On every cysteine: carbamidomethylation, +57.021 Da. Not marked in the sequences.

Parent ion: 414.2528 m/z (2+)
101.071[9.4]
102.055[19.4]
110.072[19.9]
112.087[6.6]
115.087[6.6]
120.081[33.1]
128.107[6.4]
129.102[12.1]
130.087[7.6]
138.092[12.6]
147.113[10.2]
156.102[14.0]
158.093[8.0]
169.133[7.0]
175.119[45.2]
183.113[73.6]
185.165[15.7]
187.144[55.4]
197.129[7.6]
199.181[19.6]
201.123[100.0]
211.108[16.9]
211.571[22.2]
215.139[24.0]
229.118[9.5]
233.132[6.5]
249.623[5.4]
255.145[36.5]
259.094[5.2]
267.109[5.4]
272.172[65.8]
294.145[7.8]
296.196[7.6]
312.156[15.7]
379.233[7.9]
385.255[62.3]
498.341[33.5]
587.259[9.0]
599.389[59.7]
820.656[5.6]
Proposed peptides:
* EVTLLPR [high]
Elemental formula: C37H66N10O11
Theoretical neutral mass: 826.4913 Da
Bond coverage: 5 of 6
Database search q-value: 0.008
Protein match: DUF2239 family protein (H16_A1930, Q0KAE0)
Protein positions: 108-114
Neutral mass: 826.491 Da
What each peak is:
101.071[9.4] [?]
102.055[19.4] [a1]
110.072[19.9] [?]
112.087[6.6] [Imm-R-NH3]
115.087[6.6] [?]
120.081[33.1] [?]
128.107[6.4] [?]
129.102[12.1] [?]
130.087[7.6] [?]
138.092[12.6] [?]
147.113[10.2] [?]
156.102[14.0] [?]
158.093[8.0] [y1-NH3]
169.133[7.0] [?]
175.119[45.2] [y1]
183.113[73.6] [?]
185.165[15.7] [?]
187.144[55.4] [int. TL-CO]
197.129[7.6] [int. TL-H2O]
199.181[19.6] [?]
201.123[100.0] [a2]
211.108[16.9] [b2-H2O]
211.571[22.2] [?]
215.139[24.0] [int. TL]
229.118[9.5] [b2]
233.132[6.5] [?]
249.623[5.4] [?]
255.145[36.5] [y2-NH3]
259.094[5.2] [?]
267.109[5.4] [?]
272.172[65.8] [y2]
294.145[7.8] [?]
296.196[7.6] [?]
312.156[15.7] [b3-H2O]
379.233[7.9] [?]
385.255[62.3] [y3]
498.341[33.5] [y4]
587.259[9.0] [?]
599.389[59.7] [y5]
820.656[5.6] [?]

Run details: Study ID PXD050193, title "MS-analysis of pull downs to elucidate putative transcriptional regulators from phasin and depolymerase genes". The sample was taken from Cupriavidus necator H16. Recorded for this sample: strain: Re2058/pCB113 (derived from H16); material: promoter pull-down eluate from crude protein extract; medium: mineral salts medium with canola oil and urea; treatment: promoter DNA pull-down. Proteolysis was carried out with trypsin. Data acquired on Q Exactive HF. These are deconvoluted peaks, so an ion of higher charge, the precursor included, can appear at its 1+ m/z.